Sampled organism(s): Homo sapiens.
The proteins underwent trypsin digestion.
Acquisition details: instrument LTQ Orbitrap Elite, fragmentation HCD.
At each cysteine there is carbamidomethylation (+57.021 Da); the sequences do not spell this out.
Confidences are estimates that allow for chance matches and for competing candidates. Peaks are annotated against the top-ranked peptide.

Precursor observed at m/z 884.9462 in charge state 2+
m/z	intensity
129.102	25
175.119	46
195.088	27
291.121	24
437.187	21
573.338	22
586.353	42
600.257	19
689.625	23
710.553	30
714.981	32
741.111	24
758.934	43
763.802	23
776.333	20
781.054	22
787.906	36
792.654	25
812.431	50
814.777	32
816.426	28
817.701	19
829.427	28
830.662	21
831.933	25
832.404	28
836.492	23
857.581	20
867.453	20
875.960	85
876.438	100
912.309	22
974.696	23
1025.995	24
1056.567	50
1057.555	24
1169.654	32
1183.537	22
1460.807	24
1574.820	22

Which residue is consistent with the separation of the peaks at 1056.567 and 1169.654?
Observed difference: 113.087. Matching residue: leucine or isoleucine (L/I). Residue mass: 113.084.

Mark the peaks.
y1 at 175.119, y4 at 586.353, y6 at 829.427, y8 at 1056.567, y9 at 1169.654, y12 at 1574.820, y12++ at 787.906, y13++ at 816.426, b2 at 195.088, b4 at 437.187, b5 at 600.257, b10 at 1183.537, b3-H2O at 291.121, p-H2O++ at 875.960, p-NH3++ at 876.438

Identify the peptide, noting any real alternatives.
HGNQYIQVNEPWKR
Match probability: 99%

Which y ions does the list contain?
y1, y4, y6, y8, y9, y12 and y13.